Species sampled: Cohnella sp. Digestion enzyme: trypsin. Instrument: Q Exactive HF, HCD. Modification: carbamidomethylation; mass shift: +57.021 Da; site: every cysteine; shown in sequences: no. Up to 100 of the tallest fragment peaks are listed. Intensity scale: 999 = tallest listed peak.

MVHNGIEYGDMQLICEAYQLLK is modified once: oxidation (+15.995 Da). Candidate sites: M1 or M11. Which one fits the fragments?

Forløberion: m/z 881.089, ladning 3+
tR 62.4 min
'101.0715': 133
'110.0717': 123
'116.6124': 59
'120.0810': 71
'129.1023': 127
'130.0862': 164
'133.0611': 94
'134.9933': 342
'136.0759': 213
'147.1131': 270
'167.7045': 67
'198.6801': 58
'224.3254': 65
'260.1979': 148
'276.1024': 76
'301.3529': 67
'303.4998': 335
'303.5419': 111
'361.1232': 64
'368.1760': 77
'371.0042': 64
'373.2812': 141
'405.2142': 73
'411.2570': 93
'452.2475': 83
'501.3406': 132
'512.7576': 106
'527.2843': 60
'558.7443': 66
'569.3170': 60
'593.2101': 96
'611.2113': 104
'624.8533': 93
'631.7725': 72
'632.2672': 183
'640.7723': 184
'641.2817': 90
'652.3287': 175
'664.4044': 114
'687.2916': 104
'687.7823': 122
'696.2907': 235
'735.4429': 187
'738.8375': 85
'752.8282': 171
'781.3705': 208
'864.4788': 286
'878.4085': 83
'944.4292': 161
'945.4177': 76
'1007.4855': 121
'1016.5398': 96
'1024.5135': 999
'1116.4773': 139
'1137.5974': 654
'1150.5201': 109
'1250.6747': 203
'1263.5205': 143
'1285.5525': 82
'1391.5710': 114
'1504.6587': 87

MVHNGIEYGDM[Oxidation]QLICEAYQLLK, modified at M11. The evidence from b6+ at 652.3287, b7+ at 781.3705 and b8+ at 944.4292 fits M11 and not M1.

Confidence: firm
Identified fragments: {"101.0715": "imm Q", "110.0717": "imm H", "129.1023": "y1-H2O+", "130.0862": "y1-NH3+", "136.0759": "imm Y", "147.1131": "y1+", "260.1979": "y2+", "276.1024": "internal-M[Oxidation]Q", "368.1760": "b3+", "373.2812": "y3+", "405.2142": "internal-YQL", "501.3406": "y4+", "512.7576": "y8++", "558.7443": "b10++", "632.2672": "b11++", "652.3287": "b6+", "664.4044": "y5+", "687.2916": "b12-H2O++", "687.7823": "b12-NH3++", "696.2907": "b12++", "735.4429": "y6+", "752.8282": "b13++", "781.3705": "b7+", "864.4788": "y7+", "944.4292": "b8+", "1007.4855": "y8-NH3+", "1024.5135": "y8+", "1116.4773": "b10+", "1137.5974": "y9+", "1250.6747": "y10+", "1263.5205": "b11+", "1391.5710": "b12+", "1504.6587": "b13+"}